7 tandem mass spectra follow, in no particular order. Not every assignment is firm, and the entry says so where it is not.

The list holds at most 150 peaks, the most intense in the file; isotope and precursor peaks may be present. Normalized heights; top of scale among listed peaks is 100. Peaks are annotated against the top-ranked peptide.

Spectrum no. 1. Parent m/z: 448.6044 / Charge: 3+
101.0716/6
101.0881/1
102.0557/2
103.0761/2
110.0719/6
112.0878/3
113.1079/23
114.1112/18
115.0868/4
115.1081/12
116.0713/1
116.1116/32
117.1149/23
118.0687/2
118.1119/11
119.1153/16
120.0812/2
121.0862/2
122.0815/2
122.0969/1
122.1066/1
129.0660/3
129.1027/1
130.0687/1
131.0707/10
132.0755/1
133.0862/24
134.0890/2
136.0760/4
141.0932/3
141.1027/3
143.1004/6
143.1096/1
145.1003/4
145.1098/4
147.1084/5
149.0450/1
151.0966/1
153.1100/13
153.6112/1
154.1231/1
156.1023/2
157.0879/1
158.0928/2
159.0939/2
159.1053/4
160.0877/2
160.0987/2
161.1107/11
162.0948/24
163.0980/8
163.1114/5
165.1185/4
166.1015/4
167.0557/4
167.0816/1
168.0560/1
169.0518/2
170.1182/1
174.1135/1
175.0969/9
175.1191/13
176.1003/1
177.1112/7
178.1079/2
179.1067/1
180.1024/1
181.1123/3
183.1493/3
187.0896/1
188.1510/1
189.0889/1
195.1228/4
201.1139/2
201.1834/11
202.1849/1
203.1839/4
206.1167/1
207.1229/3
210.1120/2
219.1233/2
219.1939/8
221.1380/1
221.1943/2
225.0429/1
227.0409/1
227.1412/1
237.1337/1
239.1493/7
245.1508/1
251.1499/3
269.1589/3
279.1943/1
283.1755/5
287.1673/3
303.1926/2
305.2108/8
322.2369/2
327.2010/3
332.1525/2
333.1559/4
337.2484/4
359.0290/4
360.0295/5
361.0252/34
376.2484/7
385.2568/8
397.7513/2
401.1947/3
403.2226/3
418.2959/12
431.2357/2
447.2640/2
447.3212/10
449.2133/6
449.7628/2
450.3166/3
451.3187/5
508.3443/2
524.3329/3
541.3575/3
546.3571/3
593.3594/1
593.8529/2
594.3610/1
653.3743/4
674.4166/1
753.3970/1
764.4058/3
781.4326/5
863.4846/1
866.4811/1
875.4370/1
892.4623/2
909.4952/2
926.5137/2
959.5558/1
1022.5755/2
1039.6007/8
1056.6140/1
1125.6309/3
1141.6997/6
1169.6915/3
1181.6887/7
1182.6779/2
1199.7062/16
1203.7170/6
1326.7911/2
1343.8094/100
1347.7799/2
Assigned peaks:
ion	m/z
y1	175.12
y3	385.26
y4	541.36
y7	926.51
b1	418.30
b2	546.36
b3	674.42
b5	959.56
b6	1056.61
b7	1169.69
y1-17	158.09
y4-17	524.33
y5-17	653.37
y6-17	781.43
y7-17	909.50
b6-17	1039.60
a7	1141.70
p	1343.81
Imm-Q	101.07
Imm-E	102.06
Imm-R-17	112.09
cleaved tag	305.21
tag reporter	113.11
tag reporter	114.11
tag reporter	115.11
tag reporter	116.11
tag reporter	117.11
tag reporter	118.11
tag reporter	119.12
Potential peptides:
1. [+304.2054]-LQQERPIR	fairly confident

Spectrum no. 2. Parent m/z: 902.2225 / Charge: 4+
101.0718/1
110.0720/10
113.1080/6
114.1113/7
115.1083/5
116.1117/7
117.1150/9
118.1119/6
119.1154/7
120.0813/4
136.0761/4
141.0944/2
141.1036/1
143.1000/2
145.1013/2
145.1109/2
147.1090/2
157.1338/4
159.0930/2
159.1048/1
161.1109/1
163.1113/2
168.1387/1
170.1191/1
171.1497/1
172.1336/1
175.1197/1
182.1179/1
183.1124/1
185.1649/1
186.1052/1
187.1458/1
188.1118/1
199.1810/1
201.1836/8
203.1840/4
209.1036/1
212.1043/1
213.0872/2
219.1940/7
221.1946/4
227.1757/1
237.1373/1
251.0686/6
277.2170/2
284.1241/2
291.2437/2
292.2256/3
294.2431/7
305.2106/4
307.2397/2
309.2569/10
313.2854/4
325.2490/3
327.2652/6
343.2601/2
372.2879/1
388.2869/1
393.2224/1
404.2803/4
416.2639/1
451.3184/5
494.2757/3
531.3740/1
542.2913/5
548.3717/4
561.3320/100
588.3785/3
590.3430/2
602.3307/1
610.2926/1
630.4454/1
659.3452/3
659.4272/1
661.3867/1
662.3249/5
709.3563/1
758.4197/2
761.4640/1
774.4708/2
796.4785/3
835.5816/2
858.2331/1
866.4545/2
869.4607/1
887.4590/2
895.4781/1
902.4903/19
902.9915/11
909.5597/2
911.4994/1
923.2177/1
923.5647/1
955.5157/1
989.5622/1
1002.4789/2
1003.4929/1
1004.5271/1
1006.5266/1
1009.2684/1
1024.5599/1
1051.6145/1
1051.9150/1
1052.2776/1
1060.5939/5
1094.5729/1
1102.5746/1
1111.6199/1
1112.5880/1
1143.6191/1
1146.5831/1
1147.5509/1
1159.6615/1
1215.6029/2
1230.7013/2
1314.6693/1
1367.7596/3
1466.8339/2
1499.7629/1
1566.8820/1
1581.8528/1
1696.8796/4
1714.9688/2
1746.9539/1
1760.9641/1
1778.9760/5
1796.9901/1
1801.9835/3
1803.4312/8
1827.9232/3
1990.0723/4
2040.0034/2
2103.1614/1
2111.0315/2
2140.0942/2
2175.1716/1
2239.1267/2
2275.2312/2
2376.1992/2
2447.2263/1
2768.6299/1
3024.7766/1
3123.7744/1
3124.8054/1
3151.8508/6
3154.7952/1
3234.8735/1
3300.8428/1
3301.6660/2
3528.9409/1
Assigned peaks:
ion	m/z
y1	451.32
y2	588.38
y4	796.48
y5	909.56
y7	1111.62
y12	1566.88
y14	1778.98
y15^2+	955.52
y17	2140.09
y18	2239.13
y19	2376.20
y20	2447.23
b1	404.28
b3	590.34
b4	661.39
b5	774.47
b7	989.56
b8	1060.59
b9	1159.66
b10	1230.70
b11	1367.76
b12	1466.83
b13	1581.85
b14	1696.88
b15	1827.92
b17	2040.00
b18	2111.03
y14-18	1760.96
y20-17^2+	1215.60
y26-18^2+	1499.76
int PN[+0.9840]A	284.12
Imm-H	110.07
cleaved tag	305.21
tag reporter	113.11
tag reporter	114.11
tag reporter	115.11
tag reporter	116.11
tag reporter	117.12
tag reporter	118.11
tag reporter	119.12
Potential peptides:
1. [+304.2054]-VADALTNAVAHVDDMPN[+0.9840]ALSALSDLHAHK[+304.2054]	confident

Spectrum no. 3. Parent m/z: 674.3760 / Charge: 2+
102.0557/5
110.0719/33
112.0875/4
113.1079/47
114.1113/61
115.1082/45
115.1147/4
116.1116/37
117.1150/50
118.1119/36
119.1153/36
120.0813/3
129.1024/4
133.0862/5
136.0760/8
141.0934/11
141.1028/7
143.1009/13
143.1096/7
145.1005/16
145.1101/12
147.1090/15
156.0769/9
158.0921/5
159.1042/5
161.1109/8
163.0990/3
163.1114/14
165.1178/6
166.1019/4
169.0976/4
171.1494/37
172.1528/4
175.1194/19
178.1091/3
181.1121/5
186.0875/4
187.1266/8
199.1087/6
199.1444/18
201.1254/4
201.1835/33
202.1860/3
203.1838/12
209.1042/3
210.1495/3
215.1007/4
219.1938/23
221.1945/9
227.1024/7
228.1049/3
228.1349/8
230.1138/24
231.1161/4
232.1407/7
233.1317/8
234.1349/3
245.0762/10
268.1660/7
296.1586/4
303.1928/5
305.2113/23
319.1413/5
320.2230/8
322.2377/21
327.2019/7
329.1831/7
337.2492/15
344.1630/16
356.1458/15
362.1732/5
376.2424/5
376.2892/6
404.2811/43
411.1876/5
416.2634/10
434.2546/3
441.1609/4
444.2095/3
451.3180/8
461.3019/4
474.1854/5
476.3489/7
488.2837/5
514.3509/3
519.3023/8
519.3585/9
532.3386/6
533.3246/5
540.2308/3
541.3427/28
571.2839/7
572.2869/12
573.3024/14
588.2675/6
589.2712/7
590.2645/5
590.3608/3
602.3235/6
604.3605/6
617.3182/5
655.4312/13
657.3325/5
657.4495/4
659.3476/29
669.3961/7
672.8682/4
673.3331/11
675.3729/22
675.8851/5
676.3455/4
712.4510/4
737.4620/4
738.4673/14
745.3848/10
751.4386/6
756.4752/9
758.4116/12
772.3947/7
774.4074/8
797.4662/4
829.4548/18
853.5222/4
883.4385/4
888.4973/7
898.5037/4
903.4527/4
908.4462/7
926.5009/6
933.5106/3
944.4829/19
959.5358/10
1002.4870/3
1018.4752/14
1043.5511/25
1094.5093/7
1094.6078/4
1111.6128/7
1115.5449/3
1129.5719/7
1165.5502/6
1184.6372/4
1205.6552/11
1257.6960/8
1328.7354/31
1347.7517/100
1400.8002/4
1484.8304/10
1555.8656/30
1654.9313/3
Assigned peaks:
ion	m/z
y1	175.12
y2	232.14
y4	416.26
y6	602.32
y7	659.35
y8	758.41
y9	829.45
y10	944.48
b1	404.28
b2	519.30
y1-17	158.09
a1	376.29
p	1347.75
Imm-E	102.06
Imm-R-17	112.09
cleaved tag	305.21
tag reporter	113.11
tag reporter	114.11
tag reporter	115.11
tag reporter	115.11
tag reporter	116.11
tag reporter	117.12
tag reporter	118.11
tag reporter	119.12
Potential peptides:
1. [+304.2054]-VDAVGGEALGR	fairly confident

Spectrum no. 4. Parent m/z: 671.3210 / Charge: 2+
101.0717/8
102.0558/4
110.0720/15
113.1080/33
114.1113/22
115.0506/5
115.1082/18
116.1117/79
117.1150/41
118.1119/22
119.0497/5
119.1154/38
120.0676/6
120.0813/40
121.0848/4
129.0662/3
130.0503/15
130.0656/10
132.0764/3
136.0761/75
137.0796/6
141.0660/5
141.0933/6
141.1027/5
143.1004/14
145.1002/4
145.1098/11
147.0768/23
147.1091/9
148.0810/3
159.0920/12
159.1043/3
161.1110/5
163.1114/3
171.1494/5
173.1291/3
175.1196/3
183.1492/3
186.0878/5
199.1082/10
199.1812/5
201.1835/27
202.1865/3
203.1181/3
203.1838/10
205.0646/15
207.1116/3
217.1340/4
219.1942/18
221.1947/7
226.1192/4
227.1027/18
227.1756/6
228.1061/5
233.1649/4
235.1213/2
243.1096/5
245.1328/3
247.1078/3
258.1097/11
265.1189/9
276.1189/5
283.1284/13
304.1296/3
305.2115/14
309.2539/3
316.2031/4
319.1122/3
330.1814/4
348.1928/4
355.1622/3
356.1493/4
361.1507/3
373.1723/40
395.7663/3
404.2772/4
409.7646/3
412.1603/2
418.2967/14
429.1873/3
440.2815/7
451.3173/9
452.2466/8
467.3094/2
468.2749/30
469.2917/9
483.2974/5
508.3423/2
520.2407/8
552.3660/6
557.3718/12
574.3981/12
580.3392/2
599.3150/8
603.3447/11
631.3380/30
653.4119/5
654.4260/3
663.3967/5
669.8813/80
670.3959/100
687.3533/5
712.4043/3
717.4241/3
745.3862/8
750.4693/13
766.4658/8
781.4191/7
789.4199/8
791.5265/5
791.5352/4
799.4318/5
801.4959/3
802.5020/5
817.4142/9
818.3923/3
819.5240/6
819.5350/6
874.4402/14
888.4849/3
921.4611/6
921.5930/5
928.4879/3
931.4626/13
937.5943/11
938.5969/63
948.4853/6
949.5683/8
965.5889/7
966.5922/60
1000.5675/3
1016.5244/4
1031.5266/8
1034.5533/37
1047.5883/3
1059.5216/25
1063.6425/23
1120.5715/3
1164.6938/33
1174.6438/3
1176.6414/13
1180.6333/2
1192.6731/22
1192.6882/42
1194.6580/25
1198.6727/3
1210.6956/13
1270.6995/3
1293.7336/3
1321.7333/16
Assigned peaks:
ion	m/z
y2	283.13
b1	468.27
b2	631.34
b3	817.41
b4	874.44
b5	931.46
b6	1059.52
y1-18	102.06
y2-18	265.12
a1	440.28
a2	603.34
a3	789.42
a6	1031.53
int GGQ	243.11
int WGGQ	429.19
Imm-Q	101.07
Imm-Y	136.08
Imm-W	159.09
cleaved tag	305.21
tag reporter	113.11
tag reporter	114.11
tag reporter	115.11
tag reporter	116.11
tag reporter	117.12
tag reporter	118.11
tag reporter	119.12
Imm-Y isotope	137.08
Potential peptides:
1. [+304.2054]-YYWGGQYT	tentative

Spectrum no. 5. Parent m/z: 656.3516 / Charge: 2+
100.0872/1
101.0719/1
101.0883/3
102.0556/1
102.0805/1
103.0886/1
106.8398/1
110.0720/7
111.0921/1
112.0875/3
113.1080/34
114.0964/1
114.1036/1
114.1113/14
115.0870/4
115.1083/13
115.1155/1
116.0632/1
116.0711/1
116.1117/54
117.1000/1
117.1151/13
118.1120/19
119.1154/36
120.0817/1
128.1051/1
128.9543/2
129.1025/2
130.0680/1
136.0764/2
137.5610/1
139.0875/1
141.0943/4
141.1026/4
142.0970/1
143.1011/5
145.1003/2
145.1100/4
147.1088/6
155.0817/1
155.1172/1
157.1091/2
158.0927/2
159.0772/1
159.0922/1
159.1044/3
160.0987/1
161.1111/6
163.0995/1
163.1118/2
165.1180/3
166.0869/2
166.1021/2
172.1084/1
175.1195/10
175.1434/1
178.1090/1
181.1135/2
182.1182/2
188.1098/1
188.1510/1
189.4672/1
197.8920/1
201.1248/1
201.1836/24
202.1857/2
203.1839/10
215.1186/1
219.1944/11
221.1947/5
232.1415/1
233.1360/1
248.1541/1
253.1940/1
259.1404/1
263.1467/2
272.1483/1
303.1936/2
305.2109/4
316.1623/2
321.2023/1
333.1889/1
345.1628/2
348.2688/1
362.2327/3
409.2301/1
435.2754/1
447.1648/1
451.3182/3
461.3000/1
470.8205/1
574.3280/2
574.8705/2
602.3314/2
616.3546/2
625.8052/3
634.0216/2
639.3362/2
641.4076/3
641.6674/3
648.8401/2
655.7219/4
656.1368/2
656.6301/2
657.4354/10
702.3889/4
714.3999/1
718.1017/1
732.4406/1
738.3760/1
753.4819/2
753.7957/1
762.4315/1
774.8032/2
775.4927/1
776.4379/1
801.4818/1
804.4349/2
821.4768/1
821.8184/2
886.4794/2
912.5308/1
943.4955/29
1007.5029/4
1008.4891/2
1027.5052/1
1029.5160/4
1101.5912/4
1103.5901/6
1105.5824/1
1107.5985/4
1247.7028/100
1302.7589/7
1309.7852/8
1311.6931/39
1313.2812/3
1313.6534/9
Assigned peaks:
ion	m/z
y1	175.12
y3	333.19
y5	574.33
y6	702.39
b1	362.23
b4	738.38
y1-18	157.11
y1-17	158.09
y2-17	259.14
y3-17	316.16
y8-64	886.48
p	1311.69
Imm-Q	101.07
Imm-R-17	112.09
cleaved tag	305.21
tag reporter	113.11
tag reporter	114.10
tag reporter	114.11
tag reporter	115.11
tag reporter	115.12
tag reporter	116.11
tag reporter	117.12
tag reporter	118.11
tag reporter	119.12
Potential peptides:
1. [+304.2054]-GM[+15.9949]TQLQGTR	tentative

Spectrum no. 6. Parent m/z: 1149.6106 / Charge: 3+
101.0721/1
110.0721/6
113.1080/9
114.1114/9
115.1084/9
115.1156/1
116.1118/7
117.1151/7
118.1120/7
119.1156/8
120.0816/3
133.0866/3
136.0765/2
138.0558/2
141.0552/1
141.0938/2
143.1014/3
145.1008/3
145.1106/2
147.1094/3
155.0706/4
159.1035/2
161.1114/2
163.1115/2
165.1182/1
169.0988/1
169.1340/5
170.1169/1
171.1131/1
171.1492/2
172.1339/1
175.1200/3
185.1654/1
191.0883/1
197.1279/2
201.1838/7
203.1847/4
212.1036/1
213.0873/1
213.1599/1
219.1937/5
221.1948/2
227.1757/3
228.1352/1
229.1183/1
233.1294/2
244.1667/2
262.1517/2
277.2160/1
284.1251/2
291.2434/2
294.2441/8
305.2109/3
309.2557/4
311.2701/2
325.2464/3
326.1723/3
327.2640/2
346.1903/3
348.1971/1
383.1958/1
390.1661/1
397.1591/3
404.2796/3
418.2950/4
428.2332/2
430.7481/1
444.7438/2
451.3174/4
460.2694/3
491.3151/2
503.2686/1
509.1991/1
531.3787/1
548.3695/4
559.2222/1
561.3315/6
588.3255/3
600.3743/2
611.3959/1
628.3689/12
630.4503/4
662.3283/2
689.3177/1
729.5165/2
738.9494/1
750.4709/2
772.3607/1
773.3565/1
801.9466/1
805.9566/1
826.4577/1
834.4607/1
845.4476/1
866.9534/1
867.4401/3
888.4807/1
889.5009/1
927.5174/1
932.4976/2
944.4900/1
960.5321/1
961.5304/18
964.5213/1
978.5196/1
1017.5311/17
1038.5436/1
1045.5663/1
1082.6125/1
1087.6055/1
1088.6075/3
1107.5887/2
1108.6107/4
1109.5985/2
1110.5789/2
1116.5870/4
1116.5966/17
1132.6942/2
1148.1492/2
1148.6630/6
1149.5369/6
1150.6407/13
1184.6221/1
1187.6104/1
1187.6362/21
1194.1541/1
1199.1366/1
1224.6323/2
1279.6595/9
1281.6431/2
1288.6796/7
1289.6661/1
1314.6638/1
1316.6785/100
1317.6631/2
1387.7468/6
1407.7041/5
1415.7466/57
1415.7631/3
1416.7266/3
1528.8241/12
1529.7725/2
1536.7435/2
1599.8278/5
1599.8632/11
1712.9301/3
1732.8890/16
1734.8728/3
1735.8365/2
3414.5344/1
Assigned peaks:
ion	m/z
y1	175.12
y3	460.27
y4	588.33
y7	961.53
y8	1108.61
y10	1279.66
y11	1407.70
y12	1536.74
y14	1732.89
y14^2+	866.95
b2	491.32
b3	628.37
b5	888.48
b5^2+	444.74
b6	1017.53
b7	1116.60
b8	1187.64
b9	1316.68
b10	1415.75
b11	1528.82
b12	1599.86
b13	1712.93
y7-17	944.49
a3	600.37
a7	1088.61
a9	1288.68
a10	1387.75
int PV-28	169.13
int VA	171.11
int VI-28	185.17
int PV	197.13
int VI	213.16
int EV	229.12
int PVE	326.17
int PYE	390.17
int PYEVAE	689.32
Imm-Q	101.07
Imm-H	110.07
Imm-Y	136.08
cleaved tag	305.21
tag reporter	113.11
tag reporter	114.11
tag reporter	115.11
tag reporter	115.12
tag reporter	116.11
tag reporter	117.12
tag reporter	118.11
tag reporter	119.12
Potential peptides:
1. [+304.2054]-SVHPYEVAEVIALPVEQGNFPYLQWVR via the M+2 peak	confident

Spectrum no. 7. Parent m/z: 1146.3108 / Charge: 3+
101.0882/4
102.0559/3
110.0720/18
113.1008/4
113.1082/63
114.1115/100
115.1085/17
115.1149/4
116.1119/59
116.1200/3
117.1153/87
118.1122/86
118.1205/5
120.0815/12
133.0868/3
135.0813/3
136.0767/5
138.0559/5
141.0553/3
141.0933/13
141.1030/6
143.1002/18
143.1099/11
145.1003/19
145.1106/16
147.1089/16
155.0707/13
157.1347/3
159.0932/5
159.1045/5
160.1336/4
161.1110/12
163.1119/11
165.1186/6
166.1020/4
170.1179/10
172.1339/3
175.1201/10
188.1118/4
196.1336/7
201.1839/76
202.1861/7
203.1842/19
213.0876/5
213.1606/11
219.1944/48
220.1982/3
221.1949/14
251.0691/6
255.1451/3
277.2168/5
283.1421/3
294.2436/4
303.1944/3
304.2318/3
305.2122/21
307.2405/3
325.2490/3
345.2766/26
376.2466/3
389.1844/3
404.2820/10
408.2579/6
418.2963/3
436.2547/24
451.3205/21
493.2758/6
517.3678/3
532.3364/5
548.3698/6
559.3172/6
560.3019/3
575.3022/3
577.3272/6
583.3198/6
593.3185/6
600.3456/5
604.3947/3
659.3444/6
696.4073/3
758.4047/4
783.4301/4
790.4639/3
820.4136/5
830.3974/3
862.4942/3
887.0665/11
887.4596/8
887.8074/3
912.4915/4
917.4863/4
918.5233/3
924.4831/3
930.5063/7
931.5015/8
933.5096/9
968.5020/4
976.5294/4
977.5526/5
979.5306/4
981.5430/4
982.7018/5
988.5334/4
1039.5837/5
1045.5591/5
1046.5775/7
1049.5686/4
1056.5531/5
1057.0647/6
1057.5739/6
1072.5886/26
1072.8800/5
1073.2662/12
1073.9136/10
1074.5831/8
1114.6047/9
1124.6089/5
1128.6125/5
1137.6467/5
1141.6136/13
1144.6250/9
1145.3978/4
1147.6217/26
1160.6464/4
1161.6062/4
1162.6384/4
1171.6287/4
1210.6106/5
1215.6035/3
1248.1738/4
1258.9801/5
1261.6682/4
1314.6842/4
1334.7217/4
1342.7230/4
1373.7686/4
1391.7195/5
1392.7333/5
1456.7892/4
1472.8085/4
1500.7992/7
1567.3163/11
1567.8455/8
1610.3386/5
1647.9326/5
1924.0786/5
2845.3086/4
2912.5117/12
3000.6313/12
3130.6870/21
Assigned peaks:
ion	m/z
y1	451.32
y3	982.70
y7^2+	887.07
y18	3000.63
b1	436.25
b2	493.28
b5	820.41
b6	933.51
b7	1046.58
b14^2+	1141.61
b15-17^2+	1161.61
a1	408.26
Imm-E	102.06
Imm-W	159.09
cleaved tag	305.21
tag reporter	113.11
tag reporter	114.11
tag reporter	115.11
tag reporter	115.11
tag reporter	116.11
tag reporter	116.12
tag reporter	117.12
tag reporter	118.11
tag reporter	118.12
Potential peptides:
1. [+304.2054]-MGPTELLIEMEDWK[+304.2054]GDK[+304.2054]VK[+304.2054] via the M+1 peak	fairly confident

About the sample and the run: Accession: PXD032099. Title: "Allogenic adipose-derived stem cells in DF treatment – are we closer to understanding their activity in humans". organism=Homo sapiens. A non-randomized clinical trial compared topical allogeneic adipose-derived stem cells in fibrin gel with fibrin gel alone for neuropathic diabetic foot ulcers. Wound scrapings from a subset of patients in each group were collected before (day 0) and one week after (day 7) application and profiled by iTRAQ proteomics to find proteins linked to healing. Wound scrapings lysed, sonicated, methanol/chloroform precipitated, LysC/trypsin digested, iTRAQ 8-plex labelled in three sets, high-pH prefractionated, nanoUPLC reversed-phase LC-MS/MS on Q Exactive Orbitrap (HCD); MaxQuant search. Enzymatic digestion was performed using trypsin. The instrument used was Q Exactive. Multiply charged fragments may be listed at their singly charged m/z, since the data were charge-deconvoluted.